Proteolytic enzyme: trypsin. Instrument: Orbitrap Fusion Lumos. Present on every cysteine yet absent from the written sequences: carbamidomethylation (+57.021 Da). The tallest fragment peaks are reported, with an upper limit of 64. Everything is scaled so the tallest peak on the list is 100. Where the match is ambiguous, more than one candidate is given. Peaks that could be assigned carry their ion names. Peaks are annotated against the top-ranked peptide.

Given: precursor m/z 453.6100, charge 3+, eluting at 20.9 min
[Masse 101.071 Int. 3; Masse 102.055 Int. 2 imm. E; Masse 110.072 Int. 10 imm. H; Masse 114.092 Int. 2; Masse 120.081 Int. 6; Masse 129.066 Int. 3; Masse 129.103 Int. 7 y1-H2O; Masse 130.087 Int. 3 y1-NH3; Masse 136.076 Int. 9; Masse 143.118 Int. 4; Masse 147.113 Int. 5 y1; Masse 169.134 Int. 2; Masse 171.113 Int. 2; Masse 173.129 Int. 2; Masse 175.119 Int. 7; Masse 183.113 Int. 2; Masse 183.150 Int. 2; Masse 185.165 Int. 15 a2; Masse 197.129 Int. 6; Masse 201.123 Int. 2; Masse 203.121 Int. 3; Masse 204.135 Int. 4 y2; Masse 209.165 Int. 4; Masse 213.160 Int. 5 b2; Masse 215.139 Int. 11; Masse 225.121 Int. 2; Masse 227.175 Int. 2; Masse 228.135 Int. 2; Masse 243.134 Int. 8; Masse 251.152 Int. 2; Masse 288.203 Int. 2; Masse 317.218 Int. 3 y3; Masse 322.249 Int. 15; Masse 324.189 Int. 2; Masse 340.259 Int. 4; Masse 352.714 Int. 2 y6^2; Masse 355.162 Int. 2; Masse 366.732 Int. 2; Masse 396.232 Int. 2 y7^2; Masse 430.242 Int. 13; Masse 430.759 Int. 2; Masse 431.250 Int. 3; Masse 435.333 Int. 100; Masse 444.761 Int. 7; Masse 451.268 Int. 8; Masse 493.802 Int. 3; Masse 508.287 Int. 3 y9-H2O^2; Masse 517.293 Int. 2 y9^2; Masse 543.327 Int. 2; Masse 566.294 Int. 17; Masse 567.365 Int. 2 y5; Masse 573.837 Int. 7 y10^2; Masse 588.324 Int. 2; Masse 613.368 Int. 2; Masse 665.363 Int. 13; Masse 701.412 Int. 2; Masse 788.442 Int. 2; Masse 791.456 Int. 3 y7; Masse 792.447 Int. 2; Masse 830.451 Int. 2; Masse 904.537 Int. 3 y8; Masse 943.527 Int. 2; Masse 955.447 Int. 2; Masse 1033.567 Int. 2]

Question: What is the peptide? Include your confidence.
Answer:
1) LVLELSHHLLGK [almost certain, 99%]

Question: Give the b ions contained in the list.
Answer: b2.

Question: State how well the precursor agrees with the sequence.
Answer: With a calculated m/z of 453.6100, the error comes to 0.0 ppm.

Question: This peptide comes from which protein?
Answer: histidine kinase (VC_0622, Q9KUA1), residues 592 to 603.

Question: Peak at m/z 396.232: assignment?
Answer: Peak at m/z 396.232, assigned y7^2: the last 7 residues (SHHLLGK), charge 2+.